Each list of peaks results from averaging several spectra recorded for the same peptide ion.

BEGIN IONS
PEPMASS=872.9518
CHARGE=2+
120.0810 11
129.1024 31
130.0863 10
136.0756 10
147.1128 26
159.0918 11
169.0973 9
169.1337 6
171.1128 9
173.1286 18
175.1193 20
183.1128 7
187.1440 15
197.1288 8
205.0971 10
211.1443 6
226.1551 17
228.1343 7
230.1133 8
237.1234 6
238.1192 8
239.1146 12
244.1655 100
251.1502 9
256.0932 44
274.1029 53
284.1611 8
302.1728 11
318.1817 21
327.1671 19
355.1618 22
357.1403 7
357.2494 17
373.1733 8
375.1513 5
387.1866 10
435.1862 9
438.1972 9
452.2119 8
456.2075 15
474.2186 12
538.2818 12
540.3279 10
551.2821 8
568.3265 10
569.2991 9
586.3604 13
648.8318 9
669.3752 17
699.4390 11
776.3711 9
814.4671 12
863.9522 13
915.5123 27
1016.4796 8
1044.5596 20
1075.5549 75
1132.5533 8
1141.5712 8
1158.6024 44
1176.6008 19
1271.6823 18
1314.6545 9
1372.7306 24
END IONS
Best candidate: GDTVTLNETDLTQIPK (firm, 99%)
PTMs: none; Calculated mass: 1743.8891 Da; Bonds covered: 12 of 15
Fragment ions: 129.1024 (y1-H2O); 130.0863 (y1-NH3); 147.1128 (y1); 211.1443 (int(IP)); 226.1551 (y2-H2O); 228.1343 (int(LN)); 230.1133 (int(TQ)); 244.1655 (y2); 256.0932 (b3-H2O); 274.1029 (b3); 284.1611 (int(TVT-H2O)); 302.1728 (int(TVT)); 355.1618 (b4-H2O); 357.2494 (y3); 373.1733 (b4); 456.2075 (b5-H2O); 474.2186 (b5); 586.3604 (y5); 699.4390 (y6); 814.4671 (y7); 863.9522 (prec-H2O++); 915.5123 (y8); 1044.5596 (y9); 1158.6024 (y10); 1271.6823 (y11); 1372.7306 (y12)

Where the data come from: Organism of origin: Escherichia coli. Fragment ions were generated by HCD.